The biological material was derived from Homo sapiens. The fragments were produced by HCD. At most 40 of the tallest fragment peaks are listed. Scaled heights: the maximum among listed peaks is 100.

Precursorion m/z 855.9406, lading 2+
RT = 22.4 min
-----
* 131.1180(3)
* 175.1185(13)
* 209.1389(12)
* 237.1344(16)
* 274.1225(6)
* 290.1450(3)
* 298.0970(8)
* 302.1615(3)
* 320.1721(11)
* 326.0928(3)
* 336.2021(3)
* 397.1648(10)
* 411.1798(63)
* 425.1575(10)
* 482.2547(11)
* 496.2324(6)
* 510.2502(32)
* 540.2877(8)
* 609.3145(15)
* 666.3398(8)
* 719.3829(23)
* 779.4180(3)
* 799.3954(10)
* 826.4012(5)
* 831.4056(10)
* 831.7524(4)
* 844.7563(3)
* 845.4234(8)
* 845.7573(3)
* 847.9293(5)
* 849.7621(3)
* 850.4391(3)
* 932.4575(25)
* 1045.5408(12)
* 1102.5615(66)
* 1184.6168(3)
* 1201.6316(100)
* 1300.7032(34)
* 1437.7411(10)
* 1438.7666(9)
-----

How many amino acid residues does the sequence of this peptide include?
14 residues in total.

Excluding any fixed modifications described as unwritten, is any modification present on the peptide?
Modified: yes (carbamidomethylation on C2).

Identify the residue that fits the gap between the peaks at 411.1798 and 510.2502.
The observed gap, 99.0704, agrees with the residue mass of valine (V), 99.0684.

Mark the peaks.
175.1185,y(1)+
290.1450,y(2)+
540.2877,y(4)+
831.4056,y(6)+
932.4575,y(7)+
1045.5408,y(8)+
1102.5615,y(9)+
1201.6316,y(10)+
1300.7032,y(11)+
1437.7411,y(12)+
719.3829,y(12)++
799.3954,y(13)++
274.1225,b(2)+
411.1798,b(3)+
510.2502,b(4)+
609.3145,b(5)+
666.3398,b(6)+
779.4180,b(7)+
1184.6168,y(10)-NH3+
482.2547,a(4)+
209.1389,int HV-CO
237.1344,int HV
298.0970,int C[Carbamidomethyl]H
336.2021,int HVV
397.1648,int C[Carbamidomethyl]HV
496.2324,int C[Carbamidomethyl]HVV

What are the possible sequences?
IC[Carbamidomethyl]HVVGITYQHIDR (high)

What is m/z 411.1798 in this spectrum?
The signal at m/z 411.1798 corresponds to b(3)+, namely the first 3 residues (ICH), charge 1+.

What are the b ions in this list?
b2, b3, b4, b5, b6 and b7.

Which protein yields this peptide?
Eukaryotic translation initiation factor 3 subunit K (EIF3K, Q9UBQ5), residues 142 to 155.